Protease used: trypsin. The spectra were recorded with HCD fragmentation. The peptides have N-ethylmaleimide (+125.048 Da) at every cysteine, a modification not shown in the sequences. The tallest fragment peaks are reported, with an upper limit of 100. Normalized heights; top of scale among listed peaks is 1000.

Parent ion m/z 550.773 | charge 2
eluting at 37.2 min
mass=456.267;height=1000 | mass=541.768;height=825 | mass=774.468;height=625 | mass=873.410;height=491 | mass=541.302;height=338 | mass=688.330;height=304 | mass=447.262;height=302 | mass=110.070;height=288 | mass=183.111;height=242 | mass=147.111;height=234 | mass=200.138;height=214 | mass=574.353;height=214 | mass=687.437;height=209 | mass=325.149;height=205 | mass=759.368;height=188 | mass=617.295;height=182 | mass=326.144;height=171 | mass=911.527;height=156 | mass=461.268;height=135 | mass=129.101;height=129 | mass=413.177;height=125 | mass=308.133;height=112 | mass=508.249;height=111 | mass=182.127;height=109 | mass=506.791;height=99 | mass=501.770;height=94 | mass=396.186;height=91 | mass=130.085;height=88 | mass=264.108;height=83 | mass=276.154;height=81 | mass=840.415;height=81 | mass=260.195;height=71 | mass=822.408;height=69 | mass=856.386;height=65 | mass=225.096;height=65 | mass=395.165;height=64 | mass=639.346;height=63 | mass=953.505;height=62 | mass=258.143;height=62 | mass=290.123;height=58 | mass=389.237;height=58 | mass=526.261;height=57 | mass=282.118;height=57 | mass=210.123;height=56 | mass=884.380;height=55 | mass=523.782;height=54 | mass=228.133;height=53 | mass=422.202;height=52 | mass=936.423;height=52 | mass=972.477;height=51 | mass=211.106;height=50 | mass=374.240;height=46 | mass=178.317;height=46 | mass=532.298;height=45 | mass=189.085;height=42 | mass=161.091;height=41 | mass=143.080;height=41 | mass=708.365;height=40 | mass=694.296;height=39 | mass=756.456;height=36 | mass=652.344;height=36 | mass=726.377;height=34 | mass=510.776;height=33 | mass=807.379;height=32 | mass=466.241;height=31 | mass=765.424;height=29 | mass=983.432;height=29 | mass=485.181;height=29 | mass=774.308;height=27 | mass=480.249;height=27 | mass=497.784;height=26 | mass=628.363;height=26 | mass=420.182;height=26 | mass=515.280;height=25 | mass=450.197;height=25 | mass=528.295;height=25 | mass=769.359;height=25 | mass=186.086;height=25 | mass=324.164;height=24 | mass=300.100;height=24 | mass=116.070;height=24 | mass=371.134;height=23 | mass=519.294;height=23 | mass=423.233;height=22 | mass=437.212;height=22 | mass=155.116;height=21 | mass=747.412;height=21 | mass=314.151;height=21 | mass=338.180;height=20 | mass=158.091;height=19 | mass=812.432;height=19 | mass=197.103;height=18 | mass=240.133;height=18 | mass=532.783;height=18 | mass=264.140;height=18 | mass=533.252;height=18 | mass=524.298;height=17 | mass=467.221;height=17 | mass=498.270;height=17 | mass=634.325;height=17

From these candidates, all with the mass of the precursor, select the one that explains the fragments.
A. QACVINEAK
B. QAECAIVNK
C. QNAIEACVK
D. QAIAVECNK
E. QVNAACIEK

Candidate E, QVNAACIEK.

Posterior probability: 99%
Ion assignments: [(129.101, "y1-18"), (130.085, "y1-17"), (147.111, "y1"), (200.138, "a2"), (210.123, "b2-18"), (211.106, "b2-17"), (228.133, "b2"), (258.143, "y2-18"), (276.154, "y2"), (324.164, "b3-18"), (325.149, "b3-17"), (371.134, "int AAC"), (389.237, "y3"), (396.186, "b4-17"), (437.212, "y7(2+)"), (466.241, "b5-18"), (467.221, "b5-17"), (485.181, "int NAAC"), (541.768, "precursor-18(2+)"), (617.295, "y4"), (688.330, "y5"), (694.296, "b6-18"), (759.368, "y6"), (807.379, "b7-18"), (856.386, "y7-17"), (873.410, "y7"), (936.423, "b8-18"), (972.477, "y8")]
Probably mixed in: STHSILSNLK (2+), giving b2 189.085, y2 260.195, b3 326.144, y3 374.240, b4 413.177, y4 461.268, b5 526.261, y5 574.353, b6 639.346, y6 687.437, b7 726.377, y7 774.468, b8 840.415, y8 911.527, b9 953.505